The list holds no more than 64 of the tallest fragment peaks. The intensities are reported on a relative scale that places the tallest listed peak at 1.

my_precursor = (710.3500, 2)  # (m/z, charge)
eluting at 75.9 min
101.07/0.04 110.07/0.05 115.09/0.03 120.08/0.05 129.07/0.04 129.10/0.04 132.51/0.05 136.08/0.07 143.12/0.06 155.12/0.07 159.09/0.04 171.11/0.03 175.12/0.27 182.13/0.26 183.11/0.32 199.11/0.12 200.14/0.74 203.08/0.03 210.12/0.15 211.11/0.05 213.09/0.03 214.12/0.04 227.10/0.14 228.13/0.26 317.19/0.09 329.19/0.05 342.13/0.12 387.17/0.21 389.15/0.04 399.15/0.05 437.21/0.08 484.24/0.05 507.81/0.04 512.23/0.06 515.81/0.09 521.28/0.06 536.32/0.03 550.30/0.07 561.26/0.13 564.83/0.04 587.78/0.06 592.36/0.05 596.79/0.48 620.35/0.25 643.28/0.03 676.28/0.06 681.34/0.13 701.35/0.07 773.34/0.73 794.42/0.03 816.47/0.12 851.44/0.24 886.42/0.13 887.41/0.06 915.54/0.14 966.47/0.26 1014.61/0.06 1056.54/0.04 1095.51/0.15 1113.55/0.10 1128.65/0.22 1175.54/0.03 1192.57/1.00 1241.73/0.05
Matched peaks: 175.12: y1 +R | 437.21: y3 +FD | 550.30: y4 +I | 681.34: y5 +M | 794.42: y6 +L | 851.44: y7 +G | 966.47: y8 +D | 1095.51: y9 +E | 1192.57: y10 +P | 596.79: y10++ | 228.13: b2 +QV | 1175.54: y10-NH3 | 587.78: y10-H2O++ | 210.12: b2-H2O | 211.11: b2-NH3 | 101.07: a1 | 200.14: a2 | 701.35: precursor-H2O++ | 143.12: internal GL-CO | 171.11: internal GL | 199.11: internal PE-CO | 227.10: internal PE | 342.13: internal PED | 399.15: internal PEDG | 512.23: internal PEDGL | 643.28: internal PEDGLM | 120.08: immonium F
Putative peptide: QVPEDGLMIFDR
Chance of being right: 99%
Molecular formula: C62H98N16O20S
Calculated monoisotopic mass: 1418.6864 Da
Precursor error: -0.7 ppm
Cleavages seen: 9 of 11
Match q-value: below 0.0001
Species: Paracoccus denitrificans
Observed mass: 1418.685 Da
Stretches of unproven order: Q1-V2, F10-D11

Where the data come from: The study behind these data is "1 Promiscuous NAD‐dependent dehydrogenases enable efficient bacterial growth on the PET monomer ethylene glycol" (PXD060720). The origin of the sample is Paracoccus denitrificans SD1. The sample: material: cells. Peptides were generated by digestion with trypsin. Which instrument and fragmentation? Orbitrap Exploris 480 and HCD.